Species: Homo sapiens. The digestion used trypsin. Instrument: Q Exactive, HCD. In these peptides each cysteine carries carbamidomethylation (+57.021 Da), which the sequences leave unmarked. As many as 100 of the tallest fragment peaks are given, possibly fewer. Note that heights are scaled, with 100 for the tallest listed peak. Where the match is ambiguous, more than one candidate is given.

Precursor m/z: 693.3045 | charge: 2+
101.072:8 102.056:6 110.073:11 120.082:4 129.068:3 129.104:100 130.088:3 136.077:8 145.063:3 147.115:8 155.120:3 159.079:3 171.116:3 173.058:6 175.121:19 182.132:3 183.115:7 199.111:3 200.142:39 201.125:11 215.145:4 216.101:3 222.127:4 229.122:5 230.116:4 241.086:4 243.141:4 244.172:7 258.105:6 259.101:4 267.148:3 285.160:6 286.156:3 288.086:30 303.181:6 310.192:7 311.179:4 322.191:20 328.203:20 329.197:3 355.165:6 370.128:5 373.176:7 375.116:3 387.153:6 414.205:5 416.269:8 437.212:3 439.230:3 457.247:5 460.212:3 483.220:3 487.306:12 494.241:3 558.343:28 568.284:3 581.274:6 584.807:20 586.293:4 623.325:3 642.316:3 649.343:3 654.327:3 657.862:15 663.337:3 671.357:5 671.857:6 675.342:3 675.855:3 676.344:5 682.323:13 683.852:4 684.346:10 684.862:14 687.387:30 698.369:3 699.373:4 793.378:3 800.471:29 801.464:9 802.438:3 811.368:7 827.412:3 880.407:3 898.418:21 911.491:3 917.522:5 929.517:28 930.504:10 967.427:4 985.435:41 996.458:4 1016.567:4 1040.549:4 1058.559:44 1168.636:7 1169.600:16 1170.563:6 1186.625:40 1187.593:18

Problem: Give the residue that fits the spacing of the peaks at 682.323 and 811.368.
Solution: Gap 129.045: glutamate (E), residue mass 129.043.

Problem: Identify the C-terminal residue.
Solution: Arginine, symbol R.

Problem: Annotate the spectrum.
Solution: 985.44: y9, 288.09: b3, 322.19: y2, 175.12: y1, 682.32: y6, 811.37: y7, 173.06: b2, 581.27: y5, 102.06: E immonium, 967.43: y9-H2O, 120.08: F immonium, 494.24: y4, 145.06: a2

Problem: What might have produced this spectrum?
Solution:
#1 GDDISSETSGDFR (prob. 99%)

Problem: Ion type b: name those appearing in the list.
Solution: b2 and b3.

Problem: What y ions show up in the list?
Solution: y1, y2, y4, y5, y6, y7 and y9.